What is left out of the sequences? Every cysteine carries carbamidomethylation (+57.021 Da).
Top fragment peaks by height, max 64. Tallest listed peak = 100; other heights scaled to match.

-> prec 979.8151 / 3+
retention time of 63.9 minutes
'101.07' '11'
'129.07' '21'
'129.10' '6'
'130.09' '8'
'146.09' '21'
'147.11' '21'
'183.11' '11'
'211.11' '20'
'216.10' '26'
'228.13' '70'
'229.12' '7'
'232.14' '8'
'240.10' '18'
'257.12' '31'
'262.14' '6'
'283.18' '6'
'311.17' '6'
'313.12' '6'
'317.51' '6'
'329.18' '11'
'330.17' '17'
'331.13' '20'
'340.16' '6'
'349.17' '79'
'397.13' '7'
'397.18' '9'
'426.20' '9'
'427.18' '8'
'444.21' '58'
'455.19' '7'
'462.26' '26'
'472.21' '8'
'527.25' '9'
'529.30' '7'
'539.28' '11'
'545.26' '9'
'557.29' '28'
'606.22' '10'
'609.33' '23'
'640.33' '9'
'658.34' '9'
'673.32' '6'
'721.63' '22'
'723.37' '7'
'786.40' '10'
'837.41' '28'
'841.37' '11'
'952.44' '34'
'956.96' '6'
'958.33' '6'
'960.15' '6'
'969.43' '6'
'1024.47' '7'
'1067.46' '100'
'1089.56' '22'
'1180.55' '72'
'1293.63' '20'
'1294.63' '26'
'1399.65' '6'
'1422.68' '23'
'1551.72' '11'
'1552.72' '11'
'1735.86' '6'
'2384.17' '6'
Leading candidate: DDLKIN(deam)TDITGAKEELLDDNNFISDK (fair) / DDLKINTDITGAKEELLDDNNFISDK via the M+1 peak (speculative)
Organism: Homo sapiens
Interpreted peaks (first sequence): 147.11 y1, 262.14 y2, 349.17 y3, 462.26 y4, 609.33 y5, 723.37 y6, 837.41 y7, 952.44 y8, 1067.46 y9, 1180.55 y10, 1293.63 y11, 1422.68 y12, 1551.72 y13, 129.10 y1-18, 130.09 y1-17, 101.07 int. GA-28, 129.07 int. GA, 229.12 int. DL, 311.17 int. AKE-18, 329.18 int. AKE, 330.17 int. IN(deam)T, 1294.63 y11 isotope, 1552.72 y13 isotope

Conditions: Taxon: Homo sapiens. Recorded for this sample: strain: U2OS; material: cells; method: Q Exactive HF; fraction: F2. Which fragmentation method? HCD.